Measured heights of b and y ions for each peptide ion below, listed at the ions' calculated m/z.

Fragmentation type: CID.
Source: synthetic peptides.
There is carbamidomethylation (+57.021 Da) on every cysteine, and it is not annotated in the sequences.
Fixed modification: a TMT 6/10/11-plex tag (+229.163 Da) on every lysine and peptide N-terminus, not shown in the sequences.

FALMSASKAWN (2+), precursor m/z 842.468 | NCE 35
m/z=776.4415, I=100 b10++
m/z=683.4019, I=67 b9++
m/z=647.8833, I=34 b8++
m/z=779.4323, I=24 b5
m/z=561.3598, I=21 b3
m/z=692.4003, I=18 b4
m/z=992.5363, I=14 y7
m/z=448.2757, I=13 b2
m/z=377.2386, I=11 b1
m/z=1123.5768, I=11 y8
m/z=562.2920, I=9 y8++
m/z=747.4351, I=8 y4
m/z=654.3526, I=7 y10++
m/z=937.5015, I=7 b7
m/z=905.5042, I=6 y6
m/z=1307.6979, I=6 y10
m/z=1236.6608, I=5 y9
m/z=618.8340, I=4 y9++
m/z=850.4694, I=4 b6
m/z=496.7718, I=1 y7++
m/z=1294.7594, I=1 b8
m/z=1365.7965, I=1 b9

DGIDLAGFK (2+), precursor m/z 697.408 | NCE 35
m/z=1049.6193, I=100 y8
m/z=764.4868, I=74 y5
m/z=630.3297, I=70 b4
m/z=345.1971, I=65 b1
m/z=580.3656, I=20 y3
m/z=651.4027, I=16 y4
m/z=376.2757, I=14 y1
m/z=879.5137, I=13 y6
m/z=743.4137, I=12 b5
m/z=814.4508, I=12 b6
m/z=1018.5406, I=9 b8
m/z=515.3027, I=7 b3
m/z=523.3442, I=6 y2
m/z=871.4723, I=6 b7
m/z=402.2186, I=4 b2
m/z=992.5978, I=3 y7

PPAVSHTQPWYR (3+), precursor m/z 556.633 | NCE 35
m/z=621.3143, I=100 y4
m/z=681.4133, I=55 b5
m/z=850.4206, I=50 y6
m/z=460.2636, I=47 b7++
m/z=594.3813, I=43 b4
m/z=622.8122, I=38 y10++
m/z=749.3729, I=37 y5
m/z=524.2616, I=34 y3
m/z=409.7397, I=25 b6++
m/z=495.3128, I=18 b3
m/z=494.2434, I=17 y7++
m/z=537.7594, I=15 y8++
m/z=747.3906, I=14 b11++
m/z=665.8589, I=11 b10++
m/z=818.4722, I=7 b6
m/z=987.4796, I=5 y7
m/z=175.1190, I=3 y1
m/z=338.1823, I=3 y2
m/z=1047.5785, I=3 b8
m/z=1074.5116, I=3 y8
m/z=311.1608, I=2 y4++
m/z=425.7140, I=2 y6++
m/z=572.8193, I=2 b9++
m/z=587.2936, I=2 y9++
m/z=671.3386, I=2 y11++
m/z=919.5199, I=2 b7
m/z=424.2757, I=1 b2

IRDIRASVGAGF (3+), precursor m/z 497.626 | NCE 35
m/z=663.3962, I=100 b11++
m/z=442.2874, I=44 b5++
m/z=634.8854, I=42 b10++
m/z=307.6948, I=32 b3++
m/z=599.3669, I=24 b9++
m/z=223.1077, I=16 y2
m/z=166.0863, I=15 y1
m/z=614.3823, I=14 b3
m/z=877.4890, I=11 y9
m/z=570.8561, I=5 b8++
m/z=250.1813, I=4 b2++
m/z=343.2543, I=3 b1
m/z=477.8059, I=3 b6++
m/z=521.3220, I=3 b7++
m/z=450.2347, I=2 y5
m/z=351.1663, I=1 y4
m/z=608.3038, I=1 y7

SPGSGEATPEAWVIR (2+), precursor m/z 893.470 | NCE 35
m/z=1469.7383, I=100 y14
m/z=870.4832, I=67 y7
m/z=644.3879, I=54 y5
m/z=1042.5680, I=47 y9
m/z=916.4573, I=45 b8
m/z=317.2022, I=37 b1
m/z=744.3726, I=34 b6
m/z=1142.5527, I=33 b10
m/z=815.4097, I=23 b7
m/z=971.5309, I=23 y8
m/z=735.3728, I=22 y14++
m/z=1228.6321, I=18 y11
m/z=1213.5898, I=17 b11
m/z=1611.8217, I=10 b14
m/z=558.3085, I=8 b4
m/z=1372.6855, I=8 y13
m/z=573.3508, I=7 y4
m/z=1315.6641, I=7 y12
m/z=1171.6106, I=6 y10
m/z=615.3300, I=5 b5
m/z=1498.7375, I=5 b13
m/z=471.2765, I=4 b3
m/z=1399.6691, I=4 b12
m/z=387.2714, I=3 y3
m/z=773.4304, I=3 y6
m/z=1013.5101, I=2 b9
m/z=288.2030, I=1 y2
m/z=686.8464, I=1 y13++

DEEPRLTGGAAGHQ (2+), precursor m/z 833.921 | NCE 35
m/z=760.8864, I=100 b13++
m/z=1064.5596, I=48 y11
m/z=603.2823, I=41 b3
m/z=345.1971, I=14 b1
m/z=474.2397, I=13 b2
m/z=1322.6448, I=13 y13
m/z=692.3569, I=12 b12++
m/z=811.4057, I=11 y9
m/z=1383.7065, I=10 b12
m/z=1193.6022, I=8 y12
m/z=661.8260, I=4 y13++
m/z=1255.6479, I=4 b10
m/z=1326.6851, I=4 b11
m/z=663.8462, I=3 b11++
m/z=698.3217, I=3 y8
m/z=856.4362, I=3 b5
m/z=1070.5680, I=3 b7
m/z=284.1353, I=2 y2
m/z=412.1939, I=2 y4
m/z=540.2525, I=2 y6
m/z=597.2739, I=2 y7
m/z=628.3276, I=2 b10++
m/z=1127.5895, I=2 b8
m/z=341.1568, I=1 y3
m/z=969.5203, I=1 b6
m/z=1184.6108, I=1 b9
m/z=1520.7655, I=1 b13